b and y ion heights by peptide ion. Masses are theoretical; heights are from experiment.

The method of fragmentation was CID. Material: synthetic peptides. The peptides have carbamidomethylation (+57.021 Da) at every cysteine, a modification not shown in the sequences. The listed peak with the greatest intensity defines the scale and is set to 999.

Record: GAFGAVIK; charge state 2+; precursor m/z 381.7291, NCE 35
"129.066","176" <b2+>
"147.113","54" <y1+>
"260.197","30" <y2+>
"276.134","121" <b3+>
"317.700","739" <y6++>
"333.156","18" <b4+>
"353.218","18" <y7++>
"359.265","25" <y3+>
"404.193","24" <b5+>
"430.302","29" <y4+>
"487.324","352" <y5+>
"503.261","32" <b6+>
"616.345","119" <b7+>
"634.392","999" <y6+>

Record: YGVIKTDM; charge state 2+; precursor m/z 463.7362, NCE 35
"150.058","69" <y1+>
"221.092","438" <b2+>
"265.085","37" <y2+>
"281.173","4" <b5++>
"304.160","4" <y5++>
"320.160","357" <b3+>
"353.694","94" <y6++>
"366.133","51" <y3+>
"382.205","8" <y7++>
"389.211","75" <b7++>
"433.245","128" <b4+>
"494.228","351" <y4+>
"561.340","18" <b5+>
"607.312","999" <y5+>
"662.387","37" <b6+>
"706.380","406" <y6+>
"763.402","290" <y7+>
"777.414","169" <b7+>

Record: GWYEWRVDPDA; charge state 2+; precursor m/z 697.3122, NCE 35
"205.082","6" <y2+>
"244.108","59" <b2+>
"302.135","420" <y3+>
"407.171","47" <b3+>
"417.162","146" <y4+>
"429.709","1" <y7++>
"489.235","5" <b7++>
"494.230","10" <y8++>
"516.230","43" <y5+>
"536.214","76" <b4+>
"546.749","23" <b8++>
"575.762","151" <y9++>
"595.275","59" <b9++>
"652.788","226" <b10++>
"672.331","131" <y6+>
"722.293","48" <b5+>
"858.410","198" <y7+>
"878.394","118" <b6+>
"977.463","229" <b7+>
"987.453","152" <y8+>
"1092.490","999" <b8+>
"1150.516","163" <y9+>
"1189.542","5" <b9+>
"1304.569","1" <b10+>

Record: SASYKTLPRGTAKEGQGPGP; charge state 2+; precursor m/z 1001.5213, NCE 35
"327.166","46" <y4+>
"409.172","29" <b4+>
"455.225","22" <y5+>
"512.246","72" <y6+>
"537.267","70" <b5+>
"638.314","158" <b6+>
"641.289","28" <y7+>
"681.380","23" <b13++>
"733.392","174" <y15++>
"745.902","29" <b14++>
"751.398","247" <b7+>
"769.384","105" <y8+>
"774.412","27" <b15++>
"797.439","112" <y16++>
"838.442","329" <b16++>
"840.421","84" <y9+>
"848.451","31" <b8+>
"866.952","374" <b17++>
"878.971","130" <y17++>
"915.479","71" <b18++>
"922.487","268" <y18++>
"941.469","33" <y10+>
"943.990","827" <b19++>
"958.005","52" <y19++>
"1004.552","14" <b9+>
"1061.574","23" <b10+>
"1154.591","87" <y12+>
"1162.621","47" <b11+>
"1233.659","269" <b12+>
"1251.644","999" <y13+>
"1361.754","311" <b13+>
"1364.728","280" <y14+>
"1465.776","346" <y15+>
"1490.796","352" <b14+>
"1547.818","86" <b15+>
"1593.871","41" <y16+>
"1675.876","175" <b16+>
"1732.898","187" <b17+>
"1756.934","9" <y17+>

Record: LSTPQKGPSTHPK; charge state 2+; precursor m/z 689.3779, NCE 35
"244.166","154" <y2+>
"302.171","5" <b3+>
"381.224","61" <y3+>
"482.272","16" <y4+>
"490.270","20" <y9++>
"527.282","37" <b5+>
"538.796","999" <y10++>
"567.799","137" <b11++>
"589.320","241" <y11++>
"616.325","65" <b12++>
"632.836","124" <y12++>
"655.377","70" <b6+>
"666.357","148" <y6+>
"712.399","36" <b7+>
"723.378","555" <y7+>
"809.452","20" <b8+>
"851.473","142" <y8+>
"896.484","6" <b9+>
"979.532","24" <y9+>
"997.531","47" <b10+>
"1076.585","201" <y10+>
"1134.590","482" <b11+>
"1177.632","21" <y11+>
"1231.643","14" <b12+>

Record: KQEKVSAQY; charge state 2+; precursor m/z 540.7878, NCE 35
"182.081","207" <y1+>
"257.161","176" <b2+>
"310.140","169" <y2+>
"348.190","5" <y6++>
"350.703","44" <b6++>
"381.177","88" <y3+>
"386.203","356" <b3+>
"386.222","356" <b7++>
"450.251","660" <b8++>
"468.209","219" <y4+>
"514.298","634" <b4+>
"567.277","138" <y5+>
"613.367","289" <b5+>
"695.372","157" <y6+>
"700.399","172" <b6+>
"771.436","502" <b7+>
"824.415","999" <y7+>
"899.495","124" <b8+>
"952.473","487" <y8+>